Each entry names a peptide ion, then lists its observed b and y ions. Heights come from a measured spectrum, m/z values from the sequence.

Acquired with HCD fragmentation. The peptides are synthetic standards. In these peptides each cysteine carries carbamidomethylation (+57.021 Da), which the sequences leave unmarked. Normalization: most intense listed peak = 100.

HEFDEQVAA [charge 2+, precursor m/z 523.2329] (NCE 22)
{161.092, 49} <y(2)>;
{260.160, 5} <y(3)>;
{267.109, 1} <b(2)>;
{329.627, 1} <b(5)^2>;
{393.656, 36} <b(6)^2>;
{443.190, 87} <b(7)^2>;
{478.709, 34} <b(8)^2>;
{529.204, 3} <b(4)>;
{658.247, 7} <b(5)>;
{786.305, 100} <b(6)>;
{885.374, 84} <b(7)>;
{956.411, 3} <b(8)>

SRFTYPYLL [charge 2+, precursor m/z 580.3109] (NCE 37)
{132.102, 13} <y(1)>;
{244.140, 5} <b(2)>;
{245.186, 19} <y(2)>;
{328.164, 1} <b(5)^2>;
{376.690, 7} <b(6)^2>;
{391.209, 2} <b(3)>;
{458.222, 1} <b(7)^2>;
{492.257, 14} <b(4)>;
{505.302, 2} <y(4)>;
{655.320, 100} <b(5)>;
{752.373, 7} <b(6)>;
{915.436, 69} <b(7)>;
{1028.520, 6} <b(8)>

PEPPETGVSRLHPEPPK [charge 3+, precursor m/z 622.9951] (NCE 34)
{147.113, 18} <y(1)>;
{171.113, 3} <y(3)^2>;
{227.103, 37} <b(2)>;
{244.166, 26} <y(2)>;
{284.160, 4} <y(5)^2>;
{324.155, 14} <b(3)>;
{341.218, 100} <y(3)>;
{567.314, 12} <y(5)>;
{650.836, 57} <b(12)^2>;
{659.367, 4} <y(12)^2>;
{699.362, 11} <b(13)^2>;
{723.889, 8} <y(13)^2>;
{763.884, 6} <b(14)^2>;
{772.415, 37} <y(14)^2>;
{820.941, 52} <y(15)^2>;
{885.463, 6} <y(16)^2>;
{1300.664, 21} <b(12)>

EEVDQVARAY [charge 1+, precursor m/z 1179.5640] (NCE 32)
{253.118, 2} <y(2)>;
{259.092, 5} <b(2)>;
{358.161, 4} <b(3)>;
{409.219, 4} <y(3)>;
{473.188, 3} <b(4)>;
{480.257, 4} <y(4)>;
{579.325, 4} <y(5)>;
{601.246, 11} <b(5)>;
{700.315, 8} <b(6)>;
{707.383, 100} <y(6)>;
{822.410, 3} <y(7)>;
{921.479, 18} <y(8)>;
{927.453, 20} <b(8)>;
{998.490, 10} <b(9)>;
{1050.521, 12} <y(9)>

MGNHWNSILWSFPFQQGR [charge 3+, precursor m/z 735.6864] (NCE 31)
{175.119, 2} <y(1)>;
{232.140, 3} <y(2)>;
{318.167, 1} <y(5)^2>;
{360.199, 3} <y(3)>;
{366.693, 26} <y(6)^2>;
{414.166, 3} <b(7)^2>;
{440.171, 2} <b(4)>;
{440.227, 5} <y(7)^2>;
{470.708, 3} <b(8)^2>;
{488.258, 7} <y(4)>;
{527.250, 3} <b(9)^2>;
{620.290, 4} <b(10)^2>;
{626.250, 4} <b(5)>;
{635.326, 12} <y(5)>;
{663.806, 3} <b(11)^2>;
{732.379, 100} <y(6)>;
{733.383, 38} <y(12)^2>;
{740.293, 5} <b(6)>;
{827.325, 10} <b(7)>;
{879.447, 18} <y(7)>;
{940.409, 14} <b(8)>;
{966.479, 28} <y(8)>;
{1053.493, 19} <b(9)>;
{1152.558, 12} <y(9)>;
{1239.573, 1} <b(10)>;
{1265.643, 3} <y(10)>;
{1326.605, 1} <b(11)>

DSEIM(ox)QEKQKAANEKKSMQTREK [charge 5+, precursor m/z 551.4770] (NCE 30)
{147.113, 75} <y(1)>;
{203.066, 99} <b(2)>;
{332.109, 37} <b(3)>;
{379.213, 37} <y(9)^3>;
{440.221, 39} <y(7)^2>;
{445.193, 13} <b(4)>;
{504.269, 58} <y(8)^2>;
{507.600, 22} <y(13)^3>;
{550.298, 25} <y(14)^3>;
{568.316, 38} <y(9)^2>;
{592.984, 24} <y(15)^3>;
{635.683, 39} <y(16)^3>;
{661.363, 37} <y(5)>;
{678.697, 24} <y(17)^3>;
{689.859, 25} <y(11)^2>;
{721.383, 48} <y(18)^3>;
{725.378, 50} <y(12)^2>;
{760.896, 48} <y(13)^2>;
{770.395, 100} <y(19)^3>;
{879.435, 41} <y(7)>;
{1007.530, 17} <y(8)>

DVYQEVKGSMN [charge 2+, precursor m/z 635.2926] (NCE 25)
{133.061, 43} <y(1)>;
{215.103, 39} <b(2)>;
{264.101, 14} <y(2)>;
{351.133, 1} <y(3)>;
{378.166, 16} <b(3)>;
{408.155, 7} <y(4)>;
{446.713, 8} <y(8)^2>;
{503.746, 2} <b(9)^2>;
{506.225, 8} <b(4)>;
{528.245, 100} <y(9)^2>;
{536.250, 32} <y(5)>;
{635.318, 96} <y(6)>;
{734.336, 14} <b(6)>;
{764.361, 76} <y(7)>;
{892.419, 43} <y(8)>;
{919.452, 3} <b(8)>;
{1006.484, 14} <b(9)>;
{1055.483, 33} <y(9)>;
{1137.525, 10} <b(10)>

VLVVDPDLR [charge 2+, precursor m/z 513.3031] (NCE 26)
{175.119, 1} <y(1)>;
{213.160, 85} <b(2)>;
{288.203, 20} <y(2)>;
{308.158, 1} <y(5)^2>;
{312.228, 27} <b(3)>;
{357.693, 1} <y(6)^2>;
{403.230, 1} <y(3)>;
{407.227, 7} <y(7)^2>;
{411.297, 3} <b(4)>;
{463.769, 3} <y(8)^2>;
{500.283, 51} <y(4)>;
{526.324, 3} <b(5)>;
{615.310, 40} <y(5)>;
{714.378, 71} <y(6)>;
{738.403, 1} <b(7)>;
{813.446, 100} <y(7)>;
{926.531, 7} <y(8)>

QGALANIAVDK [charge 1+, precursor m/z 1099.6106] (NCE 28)
{147.113, 10} <y(1)>;
{257.124, 25} <b(3)>;
{262.140, 15} <y(2)>;
{361.208, 17} <y(3)>;
{370.208, 41} <b(4)>;
{432.245, 85} <y(4)>;
{441.246, 19} <b(5)>;
{545.329, 57} <y(5)>;
{555.289, 46} <b(6)>;
{659.372, 100} <y(6)>;
{668.373, 57} <b(7)>;
{730.409, 51} <y(7)>;
{739.410, 59} <b(8)>;
{838.478, 66} <b(9)>;
{843.493, 29} <y(8)>;
{953.505, 34} <b(10)>

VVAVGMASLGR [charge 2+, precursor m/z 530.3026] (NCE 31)
{175.119, 9} <y(1)>;
{199.144, 50} <b(2)>;
{270.181, 68} <b(3)>;
{369.250, 2} <b(4)>;
{395.716, 2} <y(8)^2>;
{432.257, 8} <y(4)>;
{503.294, 14} <y(5)>;
{634.334, 15} <y(6)>;
{691.356, 100} <y(7)>;
{790.424, 33} <y(8)>;
{861.461, 96} <y(9)>;
{960.530, 5} <y(10)>

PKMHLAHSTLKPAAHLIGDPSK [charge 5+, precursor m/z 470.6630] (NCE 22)
{147.113, 10} <y(1)>;
{226.155, 6} <b(2)>;
{234.145, 4} <y(2)>;
{247.631, 4} <b(4)^2>;
{304.173, 9} <b(5)^2>;
{331.198, 100} <y(3)>;
{339.691, 7} <b(6)^2>;
{365.211, 6} <y(7)^2>;
{369.205, 21} <y(11)^3>;
{408.221, 2} <b(7)^2>;
{415.569, 14} <b(11)^3>;
{447.920, 5} <b(12)^3>;
{451.737, 4} <b(8)^2>;
{494.254, 7} <b(4)>;
{502.261, 11} <b(9)^2>;
{503.246, 27} <y(5)>;
{512.291, 3} <y(15)^3>;
{540.965, 59} <b(15)^3>;
{553.304, 51} <y(11)^2>;
{557.977, 7} <y(16)^3>;
{558.803, 26} <b(10)^2>;
{578.659, 22} <b(16)^3>;
{581.656, 13} <y(17)^3>;
{616.330, 18} <y(6)>;
{617.351, 8} <y(12)^2>;
{619.351, 4} <y(18)^3>;
{622.850, 12} <b(11)^2>;
{673.703, 14} <b(19)^3>;
{729.414, 4} <y(7)>

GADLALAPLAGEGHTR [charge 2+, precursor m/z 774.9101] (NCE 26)
{129.066, 1} <b(2)>;
{175.119, 1} <y(1)>;
{244.093, 5} <b(3)>;
{276.167, 1} <y(2)>;
{357.177, 7} <b(4)>;
{428.214, 19} <b(5)>;
{469.246, 5} <y(9)^2>;
{470.247, 3} <y(4)>;
{504.765, 3} <y(10)^2>;
{541.298, 16} <b(6)>;
{561.307, 4} <y(11)^2>;
{596.825, 3} <y(12)^2>;
{599.290, 1} <y(5)>;
{612.335, 24} <b(7)>;
{653.367, 3} <y(13)^2>;
{656.311, 7} <y(6)>;
{709.388, 1} <b(8)>;
{710.881, 1} <y(14)^2>;
{727.348, 4} <y(7)>;
{822.472, 1} <b(9)>;
{840.432, 2} <y(8)>;
{893.509, 1} <b(10)>;
{937.485, 100} <y(9)>;
{950.531, 1} <b(11)>;
{1008.522, 36} <y(10)>;
{1079.573, 1} <b(12)>;
{1121.606, 21} <y(11)>;
{1136.595, 1} <b(13)>;
{1192.643, 9} <y(12)>;
{1273.654, 1} <b(14)>;
{1374.701, 1} <b(15)>

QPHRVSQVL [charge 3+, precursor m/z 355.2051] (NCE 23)
{132.102, 100} <y(1)>;
{226.119, 3} <b(2)>;
{231.170, 6} <y(2)>;
{353.193, 27} <b(6)^2>;
{417.222, 74} <b(7)^2>;
{466.757, 27} <b(8)^2>;
{705.379, 6} <b(6)>;
{833.438, 18} <b(7)>

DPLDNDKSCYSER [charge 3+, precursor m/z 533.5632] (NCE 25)
{175.119, 12} <y(1)>;
{213.087, 17} <b(2)>;
{326.171, 11} <b(3)>;
{357.647, 2} <y(5)^2>;
{391.194, 7} <y(3)>;
{399.685, 1} <b(7)^2>;
{401.163, 3} <y(6)^2>;
{441.198, 6} <b(4)>;
{443.201, 1} <b(8)^2>;
{465.211, 3} <y(7)^2>;
{522.724, 7} <y(8)^2>;
{523.216, 5} <b(9)^2>;
{554.257, 10} <y(4)>;
{555.241, 2} <b(5)>;
{579.746, 27} <y(9)^2>;
{637.259, 100} <y(10)^2>;
{670.268, 1} <b(6)>;
{693.801, 71} <y(11)^2>;
{714.288, 4} <y(5)>;
{798.363, 1} <b(7)>;
{801.320, 6} <y(6)>;
{929.415, 1} <y(7)>;
{1045.426, 1} <b(9)>